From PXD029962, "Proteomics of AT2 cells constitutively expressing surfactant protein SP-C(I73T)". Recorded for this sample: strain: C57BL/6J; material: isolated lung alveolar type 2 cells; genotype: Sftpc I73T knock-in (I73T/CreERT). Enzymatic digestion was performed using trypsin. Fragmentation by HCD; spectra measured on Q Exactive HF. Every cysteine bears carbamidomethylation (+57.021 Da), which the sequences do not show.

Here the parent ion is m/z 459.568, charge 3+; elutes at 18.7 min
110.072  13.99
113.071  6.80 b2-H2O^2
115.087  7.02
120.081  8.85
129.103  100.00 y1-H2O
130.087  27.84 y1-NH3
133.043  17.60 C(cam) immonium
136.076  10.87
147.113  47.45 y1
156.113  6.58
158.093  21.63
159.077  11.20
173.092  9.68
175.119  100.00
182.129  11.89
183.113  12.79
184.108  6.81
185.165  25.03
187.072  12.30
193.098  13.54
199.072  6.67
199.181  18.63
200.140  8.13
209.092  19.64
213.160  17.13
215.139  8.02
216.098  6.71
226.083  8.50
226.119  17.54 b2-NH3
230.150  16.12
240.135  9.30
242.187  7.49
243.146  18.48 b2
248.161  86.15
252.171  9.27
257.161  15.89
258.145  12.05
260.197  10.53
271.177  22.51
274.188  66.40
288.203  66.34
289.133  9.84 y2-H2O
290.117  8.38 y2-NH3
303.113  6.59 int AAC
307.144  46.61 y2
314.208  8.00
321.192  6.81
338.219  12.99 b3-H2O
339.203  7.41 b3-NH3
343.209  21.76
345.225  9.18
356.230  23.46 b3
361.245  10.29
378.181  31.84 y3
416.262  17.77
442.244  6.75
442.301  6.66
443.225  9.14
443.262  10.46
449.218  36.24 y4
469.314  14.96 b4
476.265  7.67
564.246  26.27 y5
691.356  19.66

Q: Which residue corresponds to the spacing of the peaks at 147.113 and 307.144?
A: The gap is 160.031, which matches cysteine (C) with carbamidomethylation, residue mass 160.031.

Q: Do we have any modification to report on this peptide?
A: No, none.

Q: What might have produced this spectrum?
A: NKLIENTDAACK [0.99]

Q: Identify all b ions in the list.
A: b2, b3 and b4.